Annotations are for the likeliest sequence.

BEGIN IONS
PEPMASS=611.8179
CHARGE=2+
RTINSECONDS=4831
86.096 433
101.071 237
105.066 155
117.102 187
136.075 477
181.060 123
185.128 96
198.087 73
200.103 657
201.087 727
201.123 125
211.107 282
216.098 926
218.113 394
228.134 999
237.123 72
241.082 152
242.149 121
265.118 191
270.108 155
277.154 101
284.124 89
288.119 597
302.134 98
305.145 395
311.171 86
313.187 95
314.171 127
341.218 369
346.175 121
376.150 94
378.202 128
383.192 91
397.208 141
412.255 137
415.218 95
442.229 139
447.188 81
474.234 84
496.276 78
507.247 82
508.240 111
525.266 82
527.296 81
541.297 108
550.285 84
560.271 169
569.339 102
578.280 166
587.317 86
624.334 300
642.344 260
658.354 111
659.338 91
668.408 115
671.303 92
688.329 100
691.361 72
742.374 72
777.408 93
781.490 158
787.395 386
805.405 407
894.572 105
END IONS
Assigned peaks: 86.096 -> L/I immonium, 101.071 -> Q immonium, 136.075 -> Y immonium, 185.128 -> int(LA), 198.087 -> int(SQ-18), 200.103 -> y2-18, 201.087 -> y2-17, 201.123 -> int(LS), 211.107 -> b2-17, 216.098 -> int(SQ), 218.113 -> y2, 228.134 -> b2, 237.123 -> int(TY-28), 242.149 -> int(QL), 265.118 -> int(TY), 277.154 -> int(YL), 284.124 -> int(AET-18), 288.119 -> y3-17, 302.134 -> int(AET), 305.145 -> y3, 313.187 -> int(QLA), 314.171 -> int(LAE), 341.218 -> b3, 378.202 -> int(TYL), 412.255 -> b4, 415.218 -> int(LAET), 442.229 -> int(QLAE), 507.247 -> int(ETYL), 541.297 -> b5, 624.334 -> b6-18, 642.344 -> b6, 777.408 -> a7, 787.395 -> b7-18, 805.405 -> b7
Putative peptide: VQLAETYLSQA - firm, 99%
Modified residues: none | Mass error: -2.3 ppm | Intensity explained: 75% | Specificity: one end was not made by the enzyme

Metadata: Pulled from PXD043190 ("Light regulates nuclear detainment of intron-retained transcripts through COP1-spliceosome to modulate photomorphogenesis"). organism=Arabidopsis thaliana. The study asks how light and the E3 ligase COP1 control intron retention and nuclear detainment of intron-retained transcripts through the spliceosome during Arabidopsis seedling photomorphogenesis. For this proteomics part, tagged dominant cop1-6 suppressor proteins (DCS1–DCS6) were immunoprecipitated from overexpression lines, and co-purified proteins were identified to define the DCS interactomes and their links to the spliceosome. Conditions of this sample: genotype: DCS2 overexpression (YFP tag); treatment: immunoprecipitation bait DCS2 (YFP tag). The proteins were cleaved with trypsin. Mass spectrometer Orbitrap Fusion, fragmentation HCD.